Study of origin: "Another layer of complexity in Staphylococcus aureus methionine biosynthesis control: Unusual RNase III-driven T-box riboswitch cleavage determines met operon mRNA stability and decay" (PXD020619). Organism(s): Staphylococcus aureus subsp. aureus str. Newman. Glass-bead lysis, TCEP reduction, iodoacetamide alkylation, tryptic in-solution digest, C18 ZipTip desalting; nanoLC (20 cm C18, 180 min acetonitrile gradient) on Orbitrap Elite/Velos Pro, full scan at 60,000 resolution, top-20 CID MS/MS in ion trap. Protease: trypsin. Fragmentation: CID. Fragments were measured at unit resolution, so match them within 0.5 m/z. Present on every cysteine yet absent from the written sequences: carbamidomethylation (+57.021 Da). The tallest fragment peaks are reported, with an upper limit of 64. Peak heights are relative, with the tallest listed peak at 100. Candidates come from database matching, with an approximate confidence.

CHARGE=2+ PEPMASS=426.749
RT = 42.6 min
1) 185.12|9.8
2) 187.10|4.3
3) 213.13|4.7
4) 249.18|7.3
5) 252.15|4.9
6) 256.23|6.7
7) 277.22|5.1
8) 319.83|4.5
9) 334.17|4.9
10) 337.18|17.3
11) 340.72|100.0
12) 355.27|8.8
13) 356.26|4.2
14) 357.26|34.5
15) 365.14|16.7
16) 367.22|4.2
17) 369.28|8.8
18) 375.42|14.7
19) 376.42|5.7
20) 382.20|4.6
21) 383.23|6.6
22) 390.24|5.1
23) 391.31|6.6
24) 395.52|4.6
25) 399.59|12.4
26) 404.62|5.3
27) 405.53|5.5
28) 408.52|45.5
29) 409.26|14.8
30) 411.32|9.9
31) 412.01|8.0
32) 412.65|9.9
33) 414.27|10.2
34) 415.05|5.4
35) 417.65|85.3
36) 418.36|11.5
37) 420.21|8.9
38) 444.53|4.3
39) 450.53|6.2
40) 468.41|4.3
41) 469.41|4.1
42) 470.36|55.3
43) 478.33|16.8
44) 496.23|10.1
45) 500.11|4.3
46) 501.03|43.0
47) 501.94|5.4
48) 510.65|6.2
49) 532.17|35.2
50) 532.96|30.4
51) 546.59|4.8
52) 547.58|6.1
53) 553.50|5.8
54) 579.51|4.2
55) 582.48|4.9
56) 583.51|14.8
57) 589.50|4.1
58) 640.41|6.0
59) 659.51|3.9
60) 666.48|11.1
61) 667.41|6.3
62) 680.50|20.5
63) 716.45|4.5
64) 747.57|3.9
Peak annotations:
252.15	b3-H2O
256.23	y2
340.72	y6 2+
355.27	a4
357.26	y3
365.14	b4-H2O
369.28	y7 2+
383.23	b4
417.65	precursor-H2O 2+
470.36	y4
478.33	b5-H2O
496.23	b5
583.51	y5
680.50	y6
Interpretation: DGPILTTK[Label:13C(6)15N(2)] - secure
Mods: a heavy SILAC label on K8
Monoisotopic mass: 851.4844 Da
Matched intensity: 46%
Cleavages seen: 6 of 7
Protein: Methionine aminopeptidase (map, P0A078)
Species: Staphylococcus aureus
Precursor neutral mass: 851.483 Da
Stretches of unproven order: T7-K8